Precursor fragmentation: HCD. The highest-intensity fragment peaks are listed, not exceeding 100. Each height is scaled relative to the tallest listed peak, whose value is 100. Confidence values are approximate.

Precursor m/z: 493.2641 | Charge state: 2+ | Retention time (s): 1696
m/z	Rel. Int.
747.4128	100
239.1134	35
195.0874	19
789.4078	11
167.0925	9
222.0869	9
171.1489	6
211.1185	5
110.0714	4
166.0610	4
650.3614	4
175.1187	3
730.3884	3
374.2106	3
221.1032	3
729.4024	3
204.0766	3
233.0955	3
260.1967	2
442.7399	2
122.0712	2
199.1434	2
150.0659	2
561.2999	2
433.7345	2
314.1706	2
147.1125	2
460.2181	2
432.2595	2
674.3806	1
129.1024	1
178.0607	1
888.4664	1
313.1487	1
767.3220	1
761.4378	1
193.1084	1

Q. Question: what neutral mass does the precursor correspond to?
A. Taking the proton mass 1.00728 off the m/z and then multiplying by 2 gives 984.514 Da.

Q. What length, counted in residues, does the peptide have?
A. It contains 8 residues.

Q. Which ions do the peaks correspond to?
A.
H immonium	110.0714
y1	175.1187
a2	211.1185
b2-H2O	221.1032
b2	239.1134
int(PSQ)	313.1487
y6²⁺	374.2106
y7-H2O²⁺	433.7345
y7²⁺	442.7399
int(PSQF)	460.2181
y5	650.3614
y6-H2O	729.4024
y6-NH3	730.3884
y6	747.4128

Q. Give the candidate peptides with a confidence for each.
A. THPSQFLR
Est. probability: 98%

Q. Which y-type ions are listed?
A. y1, y5, y6 and y7.

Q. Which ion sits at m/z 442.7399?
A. m/z 442.7399 corresponds to y7²⁺, i.e. the last 7 residues (HPSQFLR), charge 2+.